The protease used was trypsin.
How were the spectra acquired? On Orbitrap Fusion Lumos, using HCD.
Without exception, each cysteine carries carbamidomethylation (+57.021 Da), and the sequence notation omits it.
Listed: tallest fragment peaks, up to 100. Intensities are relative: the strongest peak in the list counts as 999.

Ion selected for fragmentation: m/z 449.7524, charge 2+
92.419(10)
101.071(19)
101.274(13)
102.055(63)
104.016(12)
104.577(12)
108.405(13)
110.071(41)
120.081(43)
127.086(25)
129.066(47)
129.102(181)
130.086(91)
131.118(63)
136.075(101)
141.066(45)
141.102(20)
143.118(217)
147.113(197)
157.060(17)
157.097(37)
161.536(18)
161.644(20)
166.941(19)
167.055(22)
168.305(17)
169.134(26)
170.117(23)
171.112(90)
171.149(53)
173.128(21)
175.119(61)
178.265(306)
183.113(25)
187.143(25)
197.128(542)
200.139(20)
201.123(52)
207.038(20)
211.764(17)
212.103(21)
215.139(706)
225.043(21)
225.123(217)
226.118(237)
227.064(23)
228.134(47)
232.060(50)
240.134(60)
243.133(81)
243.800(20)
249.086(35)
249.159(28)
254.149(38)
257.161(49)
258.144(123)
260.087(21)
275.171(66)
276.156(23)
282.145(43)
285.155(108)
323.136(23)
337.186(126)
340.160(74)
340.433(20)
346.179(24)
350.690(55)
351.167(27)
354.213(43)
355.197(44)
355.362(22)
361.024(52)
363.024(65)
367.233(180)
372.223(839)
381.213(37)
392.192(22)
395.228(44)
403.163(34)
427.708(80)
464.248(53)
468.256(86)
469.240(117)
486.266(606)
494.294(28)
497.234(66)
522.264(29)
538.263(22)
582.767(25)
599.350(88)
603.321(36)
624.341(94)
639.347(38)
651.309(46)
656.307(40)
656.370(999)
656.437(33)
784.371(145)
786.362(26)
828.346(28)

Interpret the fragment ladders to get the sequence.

Neutral mass 897.490 Da (precursor m/z 449.7524, 2+).

Here is the y series, read from the C-terminus and starting from water plus a proton (19.018):
y1 147.113: +128.095 = K
y2 275.171: +128.058 = Q
y3 372.223: +97.052 = P
y4 486.266: +114.043 = N
y5 599.350: +113.084 = L/I
y6 656.370: +57.020 = G
Subtracting the last y ion from MH+: 242.13 = maybe E + L/I, or K + N; order not shown

From these steps alone: [242.13 Da]GLNPQK. Mass does not tell L from I, so L stands for either.

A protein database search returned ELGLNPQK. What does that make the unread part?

242.13 = EL (calculated 242.127)
The peptide's calculated mass is 897.492 Da.

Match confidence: 99%
Peaks accounted for: 656.370 y(6), 372.223 y(3), 215.139 a(2), 486.266 y(4), 226.118 int. PQ, 143.118 int. LG-CO, 225.123 b(2)-H2O, 147.113 y(1), 129.102 y(1)-H2O, 258.144 y(2)-NH3, 469.240 y(4)-NH3, 285.155 int. GLN, 130.086 y(1)-NH3, 171.112 int. LG, 599.350 y(5), 468.256 y(4)-H2O, 243.133 b(2), 340.160 int. NPQ, 275.171 y(2), 102.055 a(1), 257.161 y(2)-H2O, 228.134 int. LN, 355.197 y(3)-NH3, 395.228 b(4)-H2O, 282.145 b(3)-H2O, 354.213 y(3)-H2O, 639.347 y(6)-NH3, 212.103 int. NP, 200.139 int. LN-CO, 101.071 immonium Q